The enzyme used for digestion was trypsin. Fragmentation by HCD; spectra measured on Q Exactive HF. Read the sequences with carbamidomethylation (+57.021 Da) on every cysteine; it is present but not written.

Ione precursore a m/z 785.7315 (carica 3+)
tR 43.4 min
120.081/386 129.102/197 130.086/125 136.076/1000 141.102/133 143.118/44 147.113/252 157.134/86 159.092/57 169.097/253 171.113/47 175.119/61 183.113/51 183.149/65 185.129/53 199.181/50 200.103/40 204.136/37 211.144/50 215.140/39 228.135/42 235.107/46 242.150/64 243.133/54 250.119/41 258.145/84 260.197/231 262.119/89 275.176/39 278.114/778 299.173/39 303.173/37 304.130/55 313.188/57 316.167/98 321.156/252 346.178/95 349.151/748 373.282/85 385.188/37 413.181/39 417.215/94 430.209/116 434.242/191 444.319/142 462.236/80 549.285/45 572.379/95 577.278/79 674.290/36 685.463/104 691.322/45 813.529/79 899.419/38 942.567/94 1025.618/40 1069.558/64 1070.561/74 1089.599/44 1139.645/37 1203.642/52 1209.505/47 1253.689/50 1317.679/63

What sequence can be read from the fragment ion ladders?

The neutral mass of the precursor (m/z 785.7315, 3+) is 2354.173 Da.

y ladder, read from the C-terminal end, beginning with water plus a proton (19.018):
y1 147.113: +128.095 = K
y2 260.197: +113.084 = L/I
y3 373.282: +113.085 = L/I
y4 444.319: +71.037 = A
y5 572.379: +128.060 = Q
y6 685.463: +113.084 = L/I
y7 813.529: +128.066 = Q
y8 942.567: +129.038 = E
y9 1089.599: +147.032 = M(+15.99)
y10 1203.642: +114.043 = N
y11 1317.679: +114.037 = N
Last y ion to whole peptide (MH+): 1037.50 = an unassigned stretch

Start at 1.007 (a proton) and follow the b series from the N-terminus:
b? 278.114: +277.107 = a gap that could be N + Y
b? 349.151: +71.037 = A
b? 462.236: +113.085 = L/I

Between the cleavages of b 462.236 and y 1317.679, by the precursor mass: 576.27 = an unassigned stretch

Reading, N- to C-terminus: {277.107}AL{576.27}NNM(+15.99)EQLQALLK (unresolved stretches are given as masses). L = Leu or Ile.

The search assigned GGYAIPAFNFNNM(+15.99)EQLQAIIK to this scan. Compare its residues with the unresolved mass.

- GGY: calculated 277.106, observed 277.107
- PAFNF: calculated 576.270, observed 576.27
Whole peptide: calculated 2354.173 Da, measured 2354.173.

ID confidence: confident, 99%
What each peak is:
136.076: imm. Y
278.114: b3
349.151: b4
120.081: imm. F
169.097: int. PA
147.113: y1
321.156: a4
260.197: y2
129.102: y1-H2O
434.242: a5
444.319: y4
141.102: int. PA-CO
130.086: y1-NH3
430.209: int. PAFN
685.463: y6
316.167: int. PAF
572.379: y5
942.567: y8
262.119: int. FN
157.134: int. AI-CO
373.282: y3
462.236: b5
577.278: int. PAFNF
813.529: y7
183.149: int. IP-CO
242.150: int. QL
1317.679: y11
313.188: int. LQA
185.129: int. AI
1203.642: y10
1253.689: y11-CH4SO
211.144: int. IP
235.107: int. YA
691.322: int. PAFNFN
1089.599: y9
250.119: a3
200.103: int. QA
1139.645: y10-CH4SO